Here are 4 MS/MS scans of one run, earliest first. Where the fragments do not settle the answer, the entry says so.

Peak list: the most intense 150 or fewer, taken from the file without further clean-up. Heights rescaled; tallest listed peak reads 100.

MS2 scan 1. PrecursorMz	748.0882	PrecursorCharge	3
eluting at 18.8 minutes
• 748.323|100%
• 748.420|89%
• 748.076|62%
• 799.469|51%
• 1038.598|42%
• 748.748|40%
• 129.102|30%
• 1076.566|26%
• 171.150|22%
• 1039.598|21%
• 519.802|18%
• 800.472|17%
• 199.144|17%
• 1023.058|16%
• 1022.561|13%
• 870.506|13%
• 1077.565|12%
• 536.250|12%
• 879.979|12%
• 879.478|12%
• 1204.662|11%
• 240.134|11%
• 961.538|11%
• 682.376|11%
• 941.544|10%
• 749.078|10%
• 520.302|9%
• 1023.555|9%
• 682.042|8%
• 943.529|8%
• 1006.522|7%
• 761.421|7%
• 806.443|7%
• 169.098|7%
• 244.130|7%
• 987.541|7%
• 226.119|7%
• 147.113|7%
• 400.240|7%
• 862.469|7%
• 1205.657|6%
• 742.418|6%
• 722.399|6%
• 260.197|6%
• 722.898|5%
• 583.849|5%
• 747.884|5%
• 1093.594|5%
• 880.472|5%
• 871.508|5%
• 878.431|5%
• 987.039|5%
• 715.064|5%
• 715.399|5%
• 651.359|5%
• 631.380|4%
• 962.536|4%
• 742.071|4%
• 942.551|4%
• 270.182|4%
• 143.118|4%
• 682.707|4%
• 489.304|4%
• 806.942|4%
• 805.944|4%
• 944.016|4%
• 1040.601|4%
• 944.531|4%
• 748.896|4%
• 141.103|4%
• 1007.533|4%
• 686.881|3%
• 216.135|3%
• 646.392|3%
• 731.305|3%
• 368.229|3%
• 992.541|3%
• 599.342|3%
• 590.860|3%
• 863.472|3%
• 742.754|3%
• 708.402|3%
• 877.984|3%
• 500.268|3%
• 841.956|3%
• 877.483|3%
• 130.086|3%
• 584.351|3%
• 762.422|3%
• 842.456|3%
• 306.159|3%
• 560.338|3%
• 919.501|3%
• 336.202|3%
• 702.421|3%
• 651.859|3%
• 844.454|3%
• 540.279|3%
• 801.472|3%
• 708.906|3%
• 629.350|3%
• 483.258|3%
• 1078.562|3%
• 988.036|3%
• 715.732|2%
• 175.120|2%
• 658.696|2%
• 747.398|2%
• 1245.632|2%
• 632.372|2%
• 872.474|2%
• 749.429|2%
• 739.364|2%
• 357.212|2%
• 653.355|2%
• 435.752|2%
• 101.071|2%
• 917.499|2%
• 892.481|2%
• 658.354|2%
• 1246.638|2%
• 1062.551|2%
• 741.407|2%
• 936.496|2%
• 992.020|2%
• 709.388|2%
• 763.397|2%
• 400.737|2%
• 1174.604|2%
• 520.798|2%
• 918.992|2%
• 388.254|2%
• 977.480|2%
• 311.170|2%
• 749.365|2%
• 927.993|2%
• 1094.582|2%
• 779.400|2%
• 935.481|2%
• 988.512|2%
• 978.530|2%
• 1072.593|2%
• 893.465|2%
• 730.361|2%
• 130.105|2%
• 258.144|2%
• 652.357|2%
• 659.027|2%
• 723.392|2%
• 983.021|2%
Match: not identified
Measured neutral mass: 2241.243 Da

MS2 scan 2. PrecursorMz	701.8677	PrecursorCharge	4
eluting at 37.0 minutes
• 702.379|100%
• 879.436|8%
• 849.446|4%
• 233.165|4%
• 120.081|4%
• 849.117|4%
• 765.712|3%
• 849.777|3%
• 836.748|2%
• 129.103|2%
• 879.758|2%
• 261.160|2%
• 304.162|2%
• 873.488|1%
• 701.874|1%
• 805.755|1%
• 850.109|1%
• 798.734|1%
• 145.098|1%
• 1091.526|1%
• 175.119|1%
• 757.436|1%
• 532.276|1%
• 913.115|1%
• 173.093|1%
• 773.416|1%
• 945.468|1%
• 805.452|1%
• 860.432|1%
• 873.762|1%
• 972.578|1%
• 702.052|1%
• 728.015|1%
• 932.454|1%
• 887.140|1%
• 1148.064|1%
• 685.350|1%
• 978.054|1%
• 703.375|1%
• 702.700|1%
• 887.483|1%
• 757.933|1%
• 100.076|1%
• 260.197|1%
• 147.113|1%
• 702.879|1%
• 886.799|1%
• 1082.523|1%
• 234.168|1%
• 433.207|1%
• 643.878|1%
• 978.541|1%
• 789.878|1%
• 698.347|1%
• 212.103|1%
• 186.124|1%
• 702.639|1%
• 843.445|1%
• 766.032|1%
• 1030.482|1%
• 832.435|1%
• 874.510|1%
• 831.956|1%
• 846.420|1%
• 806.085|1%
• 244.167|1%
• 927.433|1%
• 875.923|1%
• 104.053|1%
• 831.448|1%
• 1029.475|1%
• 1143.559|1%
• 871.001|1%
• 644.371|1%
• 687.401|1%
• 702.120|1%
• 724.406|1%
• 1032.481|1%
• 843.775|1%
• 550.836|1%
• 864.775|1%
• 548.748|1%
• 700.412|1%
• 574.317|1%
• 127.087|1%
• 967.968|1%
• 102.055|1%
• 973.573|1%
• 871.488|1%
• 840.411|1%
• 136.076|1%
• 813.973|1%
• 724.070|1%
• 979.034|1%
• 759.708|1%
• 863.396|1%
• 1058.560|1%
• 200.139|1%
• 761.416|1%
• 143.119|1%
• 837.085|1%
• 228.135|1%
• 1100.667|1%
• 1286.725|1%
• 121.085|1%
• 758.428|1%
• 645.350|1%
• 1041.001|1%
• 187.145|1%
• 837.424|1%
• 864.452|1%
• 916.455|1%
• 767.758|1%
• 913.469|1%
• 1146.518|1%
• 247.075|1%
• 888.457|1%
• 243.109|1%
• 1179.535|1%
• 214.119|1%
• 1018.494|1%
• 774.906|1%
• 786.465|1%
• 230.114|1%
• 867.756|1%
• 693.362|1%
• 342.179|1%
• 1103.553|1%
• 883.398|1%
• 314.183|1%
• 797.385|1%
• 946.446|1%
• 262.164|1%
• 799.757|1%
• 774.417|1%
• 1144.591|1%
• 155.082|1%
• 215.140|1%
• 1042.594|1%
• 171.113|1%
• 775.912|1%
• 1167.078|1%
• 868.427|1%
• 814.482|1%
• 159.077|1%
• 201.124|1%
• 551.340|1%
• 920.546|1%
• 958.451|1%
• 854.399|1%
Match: unknown
Measured neutral mass: 2803.442 Da

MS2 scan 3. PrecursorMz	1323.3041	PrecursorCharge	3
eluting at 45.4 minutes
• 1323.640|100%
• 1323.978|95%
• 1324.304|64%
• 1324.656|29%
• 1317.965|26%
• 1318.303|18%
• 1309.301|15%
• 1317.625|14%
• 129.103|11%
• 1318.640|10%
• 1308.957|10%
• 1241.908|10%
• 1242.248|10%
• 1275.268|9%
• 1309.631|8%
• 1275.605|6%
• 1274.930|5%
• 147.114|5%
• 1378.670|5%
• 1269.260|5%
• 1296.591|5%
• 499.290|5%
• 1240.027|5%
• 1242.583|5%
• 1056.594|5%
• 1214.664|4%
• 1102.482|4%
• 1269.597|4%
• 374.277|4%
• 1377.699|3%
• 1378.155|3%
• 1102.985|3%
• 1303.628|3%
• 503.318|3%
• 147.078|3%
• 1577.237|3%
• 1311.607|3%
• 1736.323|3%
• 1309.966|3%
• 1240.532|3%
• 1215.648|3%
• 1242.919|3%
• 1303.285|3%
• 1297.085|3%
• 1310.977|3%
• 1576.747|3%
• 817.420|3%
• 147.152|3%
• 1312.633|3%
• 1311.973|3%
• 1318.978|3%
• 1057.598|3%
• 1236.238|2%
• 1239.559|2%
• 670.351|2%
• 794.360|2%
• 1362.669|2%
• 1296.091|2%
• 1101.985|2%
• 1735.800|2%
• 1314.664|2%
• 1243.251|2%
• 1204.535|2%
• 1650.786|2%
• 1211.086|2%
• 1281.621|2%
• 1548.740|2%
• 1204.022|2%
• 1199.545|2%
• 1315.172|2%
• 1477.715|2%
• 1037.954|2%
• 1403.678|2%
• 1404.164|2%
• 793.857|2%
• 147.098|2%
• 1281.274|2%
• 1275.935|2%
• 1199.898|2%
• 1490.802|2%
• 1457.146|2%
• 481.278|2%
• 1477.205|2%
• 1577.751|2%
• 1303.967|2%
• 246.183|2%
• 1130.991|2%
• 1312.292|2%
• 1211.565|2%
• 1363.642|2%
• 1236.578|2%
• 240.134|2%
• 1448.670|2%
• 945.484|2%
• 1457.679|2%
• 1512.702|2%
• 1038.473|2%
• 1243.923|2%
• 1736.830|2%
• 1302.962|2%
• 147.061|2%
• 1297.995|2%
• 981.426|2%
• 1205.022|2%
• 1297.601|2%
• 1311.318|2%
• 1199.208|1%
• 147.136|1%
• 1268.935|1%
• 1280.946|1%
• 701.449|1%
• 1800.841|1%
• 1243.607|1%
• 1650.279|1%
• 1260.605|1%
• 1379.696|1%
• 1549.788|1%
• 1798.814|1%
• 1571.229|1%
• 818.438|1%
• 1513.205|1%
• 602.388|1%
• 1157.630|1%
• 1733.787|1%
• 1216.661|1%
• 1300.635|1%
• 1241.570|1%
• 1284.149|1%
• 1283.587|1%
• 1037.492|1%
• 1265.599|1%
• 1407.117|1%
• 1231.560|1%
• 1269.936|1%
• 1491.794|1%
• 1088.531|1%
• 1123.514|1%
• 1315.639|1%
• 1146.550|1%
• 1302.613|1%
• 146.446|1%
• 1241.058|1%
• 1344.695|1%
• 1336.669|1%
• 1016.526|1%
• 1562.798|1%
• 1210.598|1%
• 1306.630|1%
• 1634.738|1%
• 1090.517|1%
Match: AGLKEGNFGAAFGNVDENMLEGFALYGTPEEVVEKVK, carrying a potassium ion in place of a proton (+37.956 Da) at an undetermined site
Chance of being right: 0.90
Measured neutral mass: 3966.890 Da
Peak annotations: y1-H2O at 129.103 | y1 at 147.114 | y2 at 246.183 | y3 at 374.277 | b5-H2O at 481.278 | b5 at 499.290 | y4 at 503.318 | y5 at 602.388 | b7 at 670.351 | y6 at 701.449 | b8 at 817.420 | b10 at 945.484 | b11 at 1016.526 | y9 at 1056.594 | y9 isotope at 1057.598 | b21^2+ at 1101.985 | b21^2+ isotope at 1102.482 | b21^2+ 2nd isotope at 1102.985 | b12-NH3 at 1146.550 | y10 at 1157.630 | b23^2+ at 1204.022 | y21^2+ at 1210.598 | y11 at 1214.664 | b24^2+ at 1239.559 | y34^3+ at 1242.919 | y34^3+ isotope at 1243.251 | b25^2+ at 1296.091 | b25^2+ isotope at 1296.591 | b25^2+ 2nd isotope at 1297.085 | y23^2+ at 1317.625 | y12 at 1377.699 | y13 at 1490.802 | y13 isotope at 1491.794 | b16 at 1548.740

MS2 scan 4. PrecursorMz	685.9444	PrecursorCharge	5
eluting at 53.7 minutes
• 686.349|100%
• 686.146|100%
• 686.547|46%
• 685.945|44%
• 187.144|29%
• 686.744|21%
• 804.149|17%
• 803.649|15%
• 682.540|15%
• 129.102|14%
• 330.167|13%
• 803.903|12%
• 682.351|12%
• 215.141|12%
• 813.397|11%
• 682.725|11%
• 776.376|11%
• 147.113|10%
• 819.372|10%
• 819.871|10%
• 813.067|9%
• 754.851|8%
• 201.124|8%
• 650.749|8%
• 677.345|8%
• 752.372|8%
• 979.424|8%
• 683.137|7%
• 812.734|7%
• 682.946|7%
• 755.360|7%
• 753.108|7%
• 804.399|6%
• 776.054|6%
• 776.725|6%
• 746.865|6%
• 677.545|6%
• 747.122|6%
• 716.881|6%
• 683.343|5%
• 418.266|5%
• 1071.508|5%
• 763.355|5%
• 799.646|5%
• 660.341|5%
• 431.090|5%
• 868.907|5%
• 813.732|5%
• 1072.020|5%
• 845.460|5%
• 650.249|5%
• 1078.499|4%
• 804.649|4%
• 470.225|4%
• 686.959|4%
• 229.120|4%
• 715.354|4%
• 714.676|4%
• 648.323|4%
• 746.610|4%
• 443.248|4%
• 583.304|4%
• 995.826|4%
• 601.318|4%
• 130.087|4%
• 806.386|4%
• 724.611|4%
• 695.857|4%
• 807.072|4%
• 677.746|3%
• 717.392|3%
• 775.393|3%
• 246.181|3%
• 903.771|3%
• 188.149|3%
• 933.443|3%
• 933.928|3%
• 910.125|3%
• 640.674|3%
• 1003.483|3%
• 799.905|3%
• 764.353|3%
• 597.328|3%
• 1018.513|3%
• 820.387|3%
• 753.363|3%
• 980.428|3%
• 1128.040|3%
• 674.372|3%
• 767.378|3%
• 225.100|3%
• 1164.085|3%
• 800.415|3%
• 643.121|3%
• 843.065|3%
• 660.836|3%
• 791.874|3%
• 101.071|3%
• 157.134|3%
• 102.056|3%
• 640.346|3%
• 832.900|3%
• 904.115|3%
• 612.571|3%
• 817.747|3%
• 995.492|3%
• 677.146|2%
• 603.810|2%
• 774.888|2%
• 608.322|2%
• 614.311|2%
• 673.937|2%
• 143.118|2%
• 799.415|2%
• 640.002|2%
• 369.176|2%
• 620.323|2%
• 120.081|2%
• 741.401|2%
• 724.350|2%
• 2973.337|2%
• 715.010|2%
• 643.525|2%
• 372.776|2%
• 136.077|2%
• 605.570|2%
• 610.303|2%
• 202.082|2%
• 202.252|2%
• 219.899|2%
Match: TLDISAVSNAQAIADEVEKILKVSEDDDTAVK + a calcium ion in place of two protons (+37.947 Da) (site open)
Chance of being right: 0.90
Measured neutral mass: 3424.686 Da
Peak annotations: immonium Q at 101.071 | immonium E at 102.056 | y1-H2O at 129.102 | y1-NH3 at 130.087 | y1 at 147.113 | a2 at 187.144 | a2 isotope at 188.149 | y4-NH3^2+ at 201.124 | b2 at 215.141 | y2 at 246.181 | b3 at 330.167 | y4 at 418.266 | b4 at 443.248 | b6-H2O at 583.304 | b6 at 601.318 | y17^3+ at 640.002 | y30^5+ at 643.121 | y6 at 648.323 | y12^2+ at 660.341 | parent-H2O^5+ at 682.351 | parent-NH3^5+ at 682.540 | parent^5+ at 685.945 | parent^5+ isotope at 686.146 | parent^5+ 2nd isotope at 686.349 | parent^5+ 3rd isotope at 686.547 | y19^3+ at 714.676 | y19^3+ isotope at 715.010 | y13^2+ at 716.881 | y20^3+ at 752.372 | y7 at 763.355 | y7 isotope at 764.353 | y21^3+ at 776.054 | y15^2+ at 845.460 | y9 at 979.424 | y9 isotope at 980.428 | b28^3+ at 1003.483 | y19^2+ at 1071.508 | y10 at 1078.499 | y20^2+ at 1128.040

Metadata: Species in the dataset: Nitratidesulfovibrio vulgaris str. Hildenborough and Methanococcus maripaludis S2. Sample details: treatment: monoculture; material: whole cells; medium: CCMA medium, anaerobic, 37 °C; time: stationary phase. The proteins underwent trypsin digestion. Acquisition: HCD on Orbitrap Exploris 480.